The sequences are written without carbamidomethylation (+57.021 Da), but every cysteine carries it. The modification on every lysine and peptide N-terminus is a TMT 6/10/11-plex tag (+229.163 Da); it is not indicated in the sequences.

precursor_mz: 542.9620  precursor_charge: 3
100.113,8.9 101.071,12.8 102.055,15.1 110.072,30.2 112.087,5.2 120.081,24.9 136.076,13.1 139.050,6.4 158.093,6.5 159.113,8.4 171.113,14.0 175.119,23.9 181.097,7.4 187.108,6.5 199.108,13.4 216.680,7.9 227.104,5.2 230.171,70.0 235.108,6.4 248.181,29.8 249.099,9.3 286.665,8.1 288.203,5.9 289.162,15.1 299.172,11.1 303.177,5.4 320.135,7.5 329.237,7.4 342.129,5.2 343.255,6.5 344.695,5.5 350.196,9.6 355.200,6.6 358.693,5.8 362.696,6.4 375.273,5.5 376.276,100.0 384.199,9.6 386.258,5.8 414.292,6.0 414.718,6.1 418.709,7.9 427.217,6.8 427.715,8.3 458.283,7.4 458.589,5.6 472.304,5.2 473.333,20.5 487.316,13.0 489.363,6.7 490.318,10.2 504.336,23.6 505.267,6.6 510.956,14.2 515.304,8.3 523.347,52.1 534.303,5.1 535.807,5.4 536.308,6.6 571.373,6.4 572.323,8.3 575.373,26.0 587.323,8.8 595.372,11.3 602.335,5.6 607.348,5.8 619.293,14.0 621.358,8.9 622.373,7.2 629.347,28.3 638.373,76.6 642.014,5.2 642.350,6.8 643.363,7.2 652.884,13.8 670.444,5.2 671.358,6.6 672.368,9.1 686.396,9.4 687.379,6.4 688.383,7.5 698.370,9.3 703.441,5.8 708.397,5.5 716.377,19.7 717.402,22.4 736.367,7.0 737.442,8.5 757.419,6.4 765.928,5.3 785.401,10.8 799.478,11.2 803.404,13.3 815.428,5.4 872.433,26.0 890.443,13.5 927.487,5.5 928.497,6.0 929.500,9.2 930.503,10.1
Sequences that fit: {"VGEGGSSSVDFK": "99%"}
Modified residues: only the fixed ones
Chemical formula: C65[13C]8H117N15[15N]2O24
Calculated monoisotopic mass: 1625.8666 Da
Mass error: -1.5 ppm
Share of listed intensity explained: 40%
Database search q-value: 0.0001
Neutral mass: 1625.864 Da
Residues the ladder does not order: none
What each peak is: imm(E) at 102.055, imm(F) at 120.081, cleaved tag at 230.171, b1 at 329.237, y1 at 376.276, b2 at 386.258, b3 at 515.304, y2 at 523.347, b4 at 572.323, b5 at 629.347, y3 at 638.373, a6 at 688.383, b6-18 at 698.370, b6 at 716.377, y4 at 737.442, b7-18 at 785.401, b7 at 803.404, b8-18 at 872.433, b8 at 890.443

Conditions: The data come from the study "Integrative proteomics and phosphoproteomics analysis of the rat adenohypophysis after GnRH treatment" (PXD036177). The sample was prepared from Rattus norvegicus. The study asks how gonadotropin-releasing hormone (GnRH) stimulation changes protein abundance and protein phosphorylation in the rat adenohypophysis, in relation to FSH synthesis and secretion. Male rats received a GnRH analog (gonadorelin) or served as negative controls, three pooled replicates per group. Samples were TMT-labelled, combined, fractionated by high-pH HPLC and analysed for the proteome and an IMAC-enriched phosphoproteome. Experimental condition: material: adenohypophysis; multiplexed conditions: negative control and GnRH (gonadorelin) treated. Proteins were digested with trypsin. These are HCD spectra acquired on Q Exactive HF.